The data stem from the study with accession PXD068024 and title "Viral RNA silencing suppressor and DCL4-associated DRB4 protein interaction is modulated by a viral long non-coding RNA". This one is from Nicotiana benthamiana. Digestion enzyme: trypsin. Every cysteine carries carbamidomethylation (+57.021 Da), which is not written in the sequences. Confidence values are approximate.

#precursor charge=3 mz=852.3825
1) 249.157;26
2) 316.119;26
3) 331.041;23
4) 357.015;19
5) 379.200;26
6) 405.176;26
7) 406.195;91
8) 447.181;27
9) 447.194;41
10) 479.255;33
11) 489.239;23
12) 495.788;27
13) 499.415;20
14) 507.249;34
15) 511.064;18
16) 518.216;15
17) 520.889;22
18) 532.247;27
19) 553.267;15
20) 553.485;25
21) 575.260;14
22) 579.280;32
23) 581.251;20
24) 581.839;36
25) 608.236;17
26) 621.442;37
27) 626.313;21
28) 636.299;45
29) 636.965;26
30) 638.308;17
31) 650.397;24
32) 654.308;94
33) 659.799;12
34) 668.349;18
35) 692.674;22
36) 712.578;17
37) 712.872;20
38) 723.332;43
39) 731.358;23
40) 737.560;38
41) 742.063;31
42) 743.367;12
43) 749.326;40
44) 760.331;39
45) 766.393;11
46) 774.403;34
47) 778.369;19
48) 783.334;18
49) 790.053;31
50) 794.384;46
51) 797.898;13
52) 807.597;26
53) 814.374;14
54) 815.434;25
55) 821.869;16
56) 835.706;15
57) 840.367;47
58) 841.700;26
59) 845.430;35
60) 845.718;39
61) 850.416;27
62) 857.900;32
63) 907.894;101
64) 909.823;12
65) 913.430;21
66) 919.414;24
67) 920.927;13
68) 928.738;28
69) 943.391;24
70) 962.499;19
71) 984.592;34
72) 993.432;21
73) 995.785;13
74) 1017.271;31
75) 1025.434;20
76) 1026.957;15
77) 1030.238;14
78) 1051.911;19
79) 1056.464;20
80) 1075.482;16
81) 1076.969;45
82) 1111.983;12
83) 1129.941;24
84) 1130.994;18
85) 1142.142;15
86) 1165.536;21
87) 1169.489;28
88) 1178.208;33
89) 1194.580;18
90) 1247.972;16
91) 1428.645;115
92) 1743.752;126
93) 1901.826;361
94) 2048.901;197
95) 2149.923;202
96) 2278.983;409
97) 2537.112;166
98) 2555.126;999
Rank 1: YLETFSAEDAYTM[Oxidation]NEAKEEAAR, 90%
Formula: C109H163N27O42S
Matched intensity: 61%
Backbone bonds with an ion: 9 of 21
Order not shown by the fragments: Y1-L2, E8-D9, Y11-E15, A16-R22
Ion assignments: 774.40 y7, 1428.65 y12, 1743.75 y15 +EDA, 907.89 y16++ +A, 1901.83 y17 +S, 2048.90 y18 +F, 2149.92 y19 +T, 1075.48 y19++, 2278.98 y20 +E, 760.33 y20+++, 406.20 b3 +YLE, 507.25 b4 +T, 654.31 b5 +F, 1056.46 b9, 379.20 y7-NH3++, 1130.99 y20-H2O++, 489.24 b4-H2O, 636.30 b5-H2O, 723.33 b6-H2O, 794.38 b7-H2O, 249.16 a2, 2555.13 parent